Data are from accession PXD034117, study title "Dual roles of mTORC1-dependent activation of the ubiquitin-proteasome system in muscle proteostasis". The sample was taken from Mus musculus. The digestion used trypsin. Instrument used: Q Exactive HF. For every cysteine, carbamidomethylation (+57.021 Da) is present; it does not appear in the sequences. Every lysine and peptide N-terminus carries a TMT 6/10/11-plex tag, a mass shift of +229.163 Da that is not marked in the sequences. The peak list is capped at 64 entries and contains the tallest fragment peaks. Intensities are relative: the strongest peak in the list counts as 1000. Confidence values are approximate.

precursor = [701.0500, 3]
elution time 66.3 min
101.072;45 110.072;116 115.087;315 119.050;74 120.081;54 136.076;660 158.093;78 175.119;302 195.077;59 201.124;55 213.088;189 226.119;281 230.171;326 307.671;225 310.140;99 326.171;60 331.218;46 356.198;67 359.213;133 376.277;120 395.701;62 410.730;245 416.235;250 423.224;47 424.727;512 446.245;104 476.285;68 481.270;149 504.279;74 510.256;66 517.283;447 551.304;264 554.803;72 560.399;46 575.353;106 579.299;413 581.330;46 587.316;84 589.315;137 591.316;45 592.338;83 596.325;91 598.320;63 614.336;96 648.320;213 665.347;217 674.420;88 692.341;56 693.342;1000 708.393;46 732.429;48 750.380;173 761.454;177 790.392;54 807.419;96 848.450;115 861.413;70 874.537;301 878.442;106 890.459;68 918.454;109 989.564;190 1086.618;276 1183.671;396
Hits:
1. EGYNPQPPDLSVVTLSR (very likely)
Modifications: only the fixed ones
Monoisotopic mass: 2100.1054 Da
Explained intensity: 60%
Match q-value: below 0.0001
Protein: Ryanodine receptor 1 (Ryr1, E9PZQ0)
Organism: Mus musculus
Observed mass: 2100.128 Da
Order taken from the database: T14-S16
Interpreted peaks:
101.072;45 [immonium Q] 110.072;116 [n/a] 115.087;315 [n/a] 119.050;74 [n/a] 120.081;54 [n/a] 136.076;660 [immonium Y] 158.093;78 [y(1)-17] 175.119;302 [y(1)] 195.077;59 [n/a] 201.124;55 [LS internal] 213.088;189 [PD internal] 226.119;281 [PQ internal] 230.171;326 [cleaved tag] 307.671;225 [n/a] 310.140;99 [PPD internal] 326.171;60 [PDL internal] 331.218;46 [a(1)] 356.198;67 [n/a] 359.213;133 [b(1)] 376.277;120 [n/a] 395.701;62 [n/a] 410.730;245 [n/a] 416.235;250 [b(2)] 423.224;47 [PPDL internal] 424.727;512 [n/a] 446.245;104 [n/a] 476.285;68 [y(4)] 481.270;149 [n/a] 504.279;74 [n/a] 510.256;66 [PPDLS internal] 517.283;447 [n/a] 551.304;264 [a(3)] 554.803;72 [n/a] 560.399;46 [n/a] 575.353;106 [y(5)] 579.299;413 [b(3)] 581.330;46 [n/a] 587.316;84 [n/a] 589.315;137 [n/a] 591.316;45 [n/a] 592.338;83 [y(11)(2+)] 596.325;91 [n/a] 598.320;63 [n/a] 614.336;96 [n/a] 648.320;213 [n/a] 665.347;217 [a(4)] 674.420;88 [y(6)] 692.341;56 [n/a] 693.342;1000 [b(4)] 708.393;46 [n/a] 732.429;48 [n/a] 750.380;173 [n/a] 761.454;177 [y(7)] 790.392;54 [b(5)] 807.419;96 [n/a] 848.450;115 [n/a] 861.413;70 [n/a] 874.537;301 [y(8)] 878.442;106 [n/a] 890.459;68 [a(6)] 918.454;109 [b(6)] 989.564;190 [y(9)] 1086.618;276 [y(10)] 1183.671;396 [y(11)]
Likely also present: SEAPPHIFSISDNAYQYM[Oxidation]LTDR, 4+, precursor 700.84. Ions: 446.245: b(2) | 504.279: y(4) | 517.283: b(3) | 614.336: b(4) | 848.450: b(6)